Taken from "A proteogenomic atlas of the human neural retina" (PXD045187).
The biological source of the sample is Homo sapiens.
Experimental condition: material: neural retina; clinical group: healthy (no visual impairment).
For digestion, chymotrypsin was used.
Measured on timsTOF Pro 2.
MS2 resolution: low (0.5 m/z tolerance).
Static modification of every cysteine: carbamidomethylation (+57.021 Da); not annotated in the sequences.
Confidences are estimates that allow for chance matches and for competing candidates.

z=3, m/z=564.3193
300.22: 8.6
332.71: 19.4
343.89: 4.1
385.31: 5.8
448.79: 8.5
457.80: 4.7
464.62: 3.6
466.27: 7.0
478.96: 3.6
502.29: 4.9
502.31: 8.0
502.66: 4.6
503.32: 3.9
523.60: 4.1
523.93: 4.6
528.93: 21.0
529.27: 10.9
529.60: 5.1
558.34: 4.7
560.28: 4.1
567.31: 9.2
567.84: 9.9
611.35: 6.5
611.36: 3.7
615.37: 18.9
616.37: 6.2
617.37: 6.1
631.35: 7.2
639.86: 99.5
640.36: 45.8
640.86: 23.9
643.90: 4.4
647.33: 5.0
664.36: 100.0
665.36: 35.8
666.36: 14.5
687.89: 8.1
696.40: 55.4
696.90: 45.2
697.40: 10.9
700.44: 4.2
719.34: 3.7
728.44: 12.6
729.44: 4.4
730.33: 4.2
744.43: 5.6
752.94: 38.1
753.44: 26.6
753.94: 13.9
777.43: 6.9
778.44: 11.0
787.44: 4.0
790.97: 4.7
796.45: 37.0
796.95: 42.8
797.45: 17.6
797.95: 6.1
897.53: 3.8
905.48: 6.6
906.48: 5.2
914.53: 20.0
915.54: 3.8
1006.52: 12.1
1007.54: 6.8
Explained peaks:
m/z 466.27: y3 +QRY
m/z 567.31: y4 +T
m/z 664.36: y5 +P
m/z 332.71: y5(2+)
m/z 777.43: y6 +I
m/z 905.48: y7 +Q
m/z 1006.52: y8 +T
m/z 567.84: y9(2+) +K
m/z 611.35: y10(2+) +S
m/z 639.86: y11(2+) +G
m/z 696.40: y12(2+) +I
m/z 752.94: y13(2+) +L
m/z 502.31: y13(3+)
m/z 796.45: y14(2+) +S
m/z 300.22: b3 +VSL
m/z 914.53: b9
m/z 457.80: b9(2+)
m/z 647.33: y5-NH3
m/z 448.79: b9-H2O(2+)
m/z 529.27: a6
m/z 665.36: y5 isotope
m/z 915.54: b9 isotope
m/z 1007.54: y8 isotope
Rank 1: VSLIGSKTQIPTQRY, 99%
Formula: C75H127N21O23
Theoretical neutral mass: 1689.9414 Da
Share of listed intensity explained: 54%
Cleavages seen: 12 of 14
Source protein: Proteasome subunit alpha type-1 (PSMA1, P25786)
Residues: 109-123
Taxon: Homo sapiens
Measured neutral mass: 1689.936 Da
Stretches of unproven order: Q13-Y15